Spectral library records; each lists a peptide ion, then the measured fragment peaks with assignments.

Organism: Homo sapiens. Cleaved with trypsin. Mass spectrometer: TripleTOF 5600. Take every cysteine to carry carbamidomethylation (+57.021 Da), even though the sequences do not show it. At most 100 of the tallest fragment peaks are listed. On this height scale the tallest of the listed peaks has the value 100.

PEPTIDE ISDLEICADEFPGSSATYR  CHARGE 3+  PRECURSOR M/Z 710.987
    86.096 19 = imm L/I
    120.078 27 = imm F
    120.088 12
    136.075 19 = imm Y
    175.118 16 = y(1)
    204.086 11
    243.138 10
    262.155 16
    298.137 14 = b(3)-H2O
    316.164 12
    348.107 10
    358.162 15 = internal DLE
    400.166 10
    401.242 13
    419.703 56 = y(8)++
    445.178 15
    445.212 11
    446.191 10
    460.194 14
    476.151 19
    493.738 10
    498.216 13
    540.261 11 = b(5)-H2O
    541.285 11
    558.268 24 = b(5)
    559.294 19
    580.302 11
    581.284 11
    597.300 30 = y(5)
    653.277 11
    671.351 27 = b(6)
    684.313 11
    684.342 11 = y(6)
    690.313 10
    702.311 10
    718.330 12
    741.339 37
    741.365 32 = y(7)
    741.396 10
    742.396 10
    744.398 12
    782.343 11
    783.331 20
    820.406 17 = y(8)-H2O
    821.363 15 = y(8)-NH3
    838.383 51
    838.408 100 = y(8)
    838.429 68
    839.368 18
    839.401 71
    881.405 10
    882.405 18
    985.446 15
    997.535 14
    1005.540 10
    1017.458 12 = b(9)
    1029.455 16
    1030.501 14
    1055.465 10
    1086.480 12
    1086.512 12
    1147.476 12
    1229.538 12 = y(11)
Probability: 99%